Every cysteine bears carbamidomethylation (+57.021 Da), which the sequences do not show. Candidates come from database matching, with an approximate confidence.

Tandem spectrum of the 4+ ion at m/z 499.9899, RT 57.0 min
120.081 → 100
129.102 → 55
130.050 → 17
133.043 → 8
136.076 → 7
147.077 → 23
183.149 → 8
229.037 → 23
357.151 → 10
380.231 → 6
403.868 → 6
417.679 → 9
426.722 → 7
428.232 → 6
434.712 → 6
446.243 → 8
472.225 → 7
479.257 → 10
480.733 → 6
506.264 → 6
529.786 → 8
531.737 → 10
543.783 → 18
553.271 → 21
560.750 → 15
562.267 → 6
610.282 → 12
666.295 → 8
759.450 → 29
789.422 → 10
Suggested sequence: KGYPHLCSICDLPVHSN
Probability: 90%
Other contenders: none found
Mods: only the fixed ones
Molecular formula: C86H133N25O26S2
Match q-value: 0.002
Taxon: Homo sapiens
Measured neutral mass: 1995.930 Da
Order not shown by the fragments: K1-P4, H5-S8, I9-D11, P13-V14, H15-N17
Annotation: y3 = 357.151, y5 = 553.271, b4 = 446.243, b8^2+ = 472.225, b11^2+ = 666.295, y10-18^2+ = 562.267, b4-18 = 428.232, C(cam) immonium = 133.043, Y immonium = 136.076

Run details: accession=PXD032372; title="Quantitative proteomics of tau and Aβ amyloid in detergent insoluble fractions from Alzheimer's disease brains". The sample is from Homo sapiens. Sample details: material: frontal cortex; clinical group: Alzheimer's disease. enzyme=Lys-N. Peptides were fragmented with HCD and the spectra were recorded on Orbitrap Eclipse.